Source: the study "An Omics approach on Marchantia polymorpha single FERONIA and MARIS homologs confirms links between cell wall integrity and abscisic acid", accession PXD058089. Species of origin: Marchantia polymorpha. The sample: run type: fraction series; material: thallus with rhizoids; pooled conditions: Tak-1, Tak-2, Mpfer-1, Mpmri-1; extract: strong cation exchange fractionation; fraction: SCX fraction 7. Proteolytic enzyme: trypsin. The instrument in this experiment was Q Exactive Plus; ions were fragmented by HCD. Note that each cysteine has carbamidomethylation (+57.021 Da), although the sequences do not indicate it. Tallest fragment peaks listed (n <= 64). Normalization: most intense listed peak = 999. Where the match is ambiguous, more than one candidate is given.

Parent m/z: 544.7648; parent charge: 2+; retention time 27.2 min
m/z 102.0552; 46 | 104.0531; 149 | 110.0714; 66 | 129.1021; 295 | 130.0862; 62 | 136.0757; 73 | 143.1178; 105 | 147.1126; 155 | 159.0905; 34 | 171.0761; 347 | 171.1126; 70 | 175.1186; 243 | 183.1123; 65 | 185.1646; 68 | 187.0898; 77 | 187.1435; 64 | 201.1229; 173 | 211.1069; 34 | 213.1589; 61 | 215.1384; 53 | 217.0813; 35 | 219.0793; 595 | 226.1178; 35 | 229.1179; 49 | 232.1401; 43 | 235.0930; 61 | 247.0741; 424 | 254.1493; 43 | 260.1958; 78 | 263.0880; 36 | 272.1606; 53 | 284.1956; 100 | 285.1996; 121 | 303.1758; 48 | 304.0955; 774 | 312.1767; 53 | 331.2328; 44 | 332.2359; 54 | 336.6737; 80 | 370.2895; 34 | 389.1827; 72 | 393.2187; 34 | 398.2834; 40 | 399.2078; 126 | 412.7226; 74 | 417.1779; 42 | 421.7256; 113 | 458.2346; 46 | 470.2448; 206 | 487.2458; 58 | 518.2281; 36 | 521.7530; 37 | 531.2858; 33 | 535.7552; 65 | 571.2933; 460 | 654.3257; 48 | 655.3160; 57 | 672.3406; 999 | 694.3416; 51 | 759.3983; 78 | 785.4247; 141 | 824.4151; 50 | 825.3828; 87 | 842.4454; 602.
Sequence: DMGLTTASHR, 90%
Elemental formula: C43H73N15O16S
Error: +6.4 ppm
Matched intensity: 69%
Cleavages seen: 9 of 9
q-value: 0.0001
Stretches of unproven order: none
Ion assignments: immonium M = 104.05; immonium H = 110.07; int. GL-CO = 143.12; int. GL = 171.11; y1 = 175.12; int. LT-CO = 187.14; int. LT = 215.14; a2 = 219.08; b2 = 247.07; int. GLT-H2O = 254.15; int. GLT = 272.16; b3 = 304.10; y2 = 312.18; y6²⁺ = 336.67; a4 = 389.18; y7²⁺ = 393.22; y3 = 399.21; y8-H2O²⁺ = 412.72; b4 = 417.18; y8²⁺ = 421.73; y4 = 470.24; y9²⁺ = 487.25; b5 = 518.23; prec-H2O²⁺ = 535.76; y5 = 571.29; y6-H2O = 654.33; y6-NH3 = 655.32; y6 = 672.34; y7 = 785.42; y8 = 842.45